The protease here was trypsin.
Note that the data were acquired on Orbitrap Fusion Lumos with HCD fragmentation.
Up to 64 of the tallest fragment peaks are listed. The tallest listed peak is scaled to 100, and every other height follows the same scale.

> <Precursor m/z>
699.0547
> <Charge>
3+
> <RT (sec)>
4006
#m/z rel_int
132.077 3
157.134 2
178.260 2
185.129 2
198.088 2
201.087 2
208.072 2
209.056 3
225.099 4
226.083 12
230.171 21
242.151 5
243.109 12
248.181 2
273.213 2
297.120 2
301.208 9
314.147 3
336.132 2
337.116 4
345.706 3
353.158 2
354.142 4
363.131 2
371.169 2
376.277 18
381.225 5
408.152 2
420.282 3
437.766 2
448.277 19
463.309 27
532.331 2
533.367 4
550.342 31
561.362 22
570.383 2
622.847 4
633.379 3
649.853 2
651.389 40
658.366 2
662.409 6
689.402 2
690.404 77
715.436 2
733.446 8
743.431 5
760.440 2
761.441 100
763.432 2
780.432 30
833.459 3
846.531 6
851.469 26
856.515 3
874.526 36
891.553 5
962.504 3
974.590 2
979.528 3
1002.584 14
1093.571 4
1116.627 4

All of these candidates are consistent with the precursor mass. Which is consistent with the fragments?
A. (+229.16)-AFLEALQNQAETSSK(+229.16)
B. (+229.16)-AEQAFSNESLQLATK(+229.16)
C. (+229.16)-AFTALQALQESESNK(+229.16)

A; (+229.16)-AFLEALQNQAETSSK(+229.16).

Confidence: 99%
Fragment assignments:
| m/z | ion |
|---|---|
| 157.134 | int(AL-CO) |
| 185.129 | int(AL) |
| 201.087 | int(EA) |
| 230.171 | cleaved tag |
| 242.151 | int(LQ) |
| 243.109 | int(QN) |
| 273.213 | a1 |
| 301.208 | b1 |
| 314.147 | int(NQA) |
| 371.169 | int(QNQ) |
| 376.277 | y1 |
| 420.282 | a2 |
| 448.277 | b2 |
| 463.309 | y2 |
| 532.331 | y3-H2O |
| 533.367 | a3 |
| 550.342 | y3 |
| 561.362 | b3 |
| 633.379 | y4-H2O |
| 651.389 | y4 |
| 662.409 | a4 |
| 690.404 | b4 |
| 733.446 | a5 |
| 743.431 | b5-H2O |
| 761.441 | b5 |
| 780.432 | y5 |
| 833.459 | y6-H2O |
| 846.531 | a6 |
| 851.469 | y6 |
| 856.515 | b6-H2O |
| 874.526 | b6 |
| 962.504 | y7-NH3 |
| 974.590 | a7 |
| 979.528 | y7 |
| 1002.584 | b7 |
| 1093.571 | y8 |
| 1116.627 | b8 |